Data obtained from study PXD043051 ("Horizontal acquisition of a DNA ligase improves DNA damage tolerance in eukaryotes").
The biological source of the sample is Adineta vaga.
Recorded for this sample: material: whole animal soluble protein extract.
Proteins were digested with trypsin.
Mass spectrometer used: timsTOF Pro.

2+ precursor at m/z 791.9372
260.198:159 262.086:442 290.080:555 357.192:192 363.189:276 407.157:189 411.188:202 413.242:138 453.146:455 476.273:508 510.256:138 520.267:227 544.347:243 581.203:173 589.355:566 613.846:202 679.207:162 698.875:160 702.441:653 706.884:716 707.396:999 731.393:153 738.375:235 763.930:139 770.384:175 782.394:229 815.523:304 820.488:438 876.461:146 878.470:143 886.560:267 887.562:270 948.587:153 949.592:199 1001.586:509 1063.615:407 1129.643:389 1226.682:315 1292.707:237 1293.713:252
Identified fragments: 260.198 y2+ +LK, 544.347 y5+ +GNI, 820.488 y7+ +LY, 948.587 y8+ +K, 1063.615 y9+ +D, 1226.682 y10+ +Y, 613.846 y10++, 706.884 y11++ +W, 357.192 b3+ +GLW, 876.461 b7+, 520.267 b8++ +Y
ID: GLWYDKLYGNILK (0.50) or GLWYDKLYGNLLK (0.50)
These differ only by I and L, which have the same mass.
Precursor neutral mass: 1581.860 Da